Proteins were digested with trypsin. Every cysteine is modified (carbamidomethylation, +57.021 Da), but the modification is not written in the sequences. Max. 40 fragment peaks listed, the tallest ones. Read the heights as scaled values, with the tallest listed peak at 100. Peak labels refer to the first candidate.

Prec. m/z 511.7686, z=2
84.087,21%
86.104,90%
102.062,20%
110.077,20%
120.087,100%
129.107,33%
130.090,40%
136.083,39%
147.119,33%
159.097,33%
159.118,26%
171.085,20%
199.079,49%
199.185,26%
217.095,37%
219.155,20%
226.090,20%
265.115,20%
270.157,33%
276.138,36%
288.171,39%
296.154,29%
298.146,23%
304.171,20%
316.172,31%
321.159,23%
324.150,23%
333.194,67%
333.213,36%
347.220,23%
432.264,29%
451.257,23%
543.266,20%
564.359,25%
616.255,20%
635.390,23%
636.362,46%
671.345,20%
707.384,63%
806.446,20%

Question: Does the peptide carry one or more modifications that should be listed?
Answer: Nope.

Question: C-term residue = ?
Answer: Lysine (K)

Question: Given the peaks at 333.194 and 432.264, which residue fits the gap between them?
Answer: The gap comes to 99.070. The residue that fits is valine (V), residue mass 99.068.

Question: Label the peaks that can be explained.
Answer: 147.12: y1, 333.19: y2, 432.26: y3, 636.36: y5, 707.38: y6, 806.45: y7, 130.09: y1-NH3, 316.17: y2-NH3, 199.08: b2-H2O, 298.15: b3-H2O, 276.14: internal AGF, 304.17: internal GFV

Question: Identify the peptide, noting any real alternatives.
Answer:
1. ESVAGFVWK [very strong, 99%]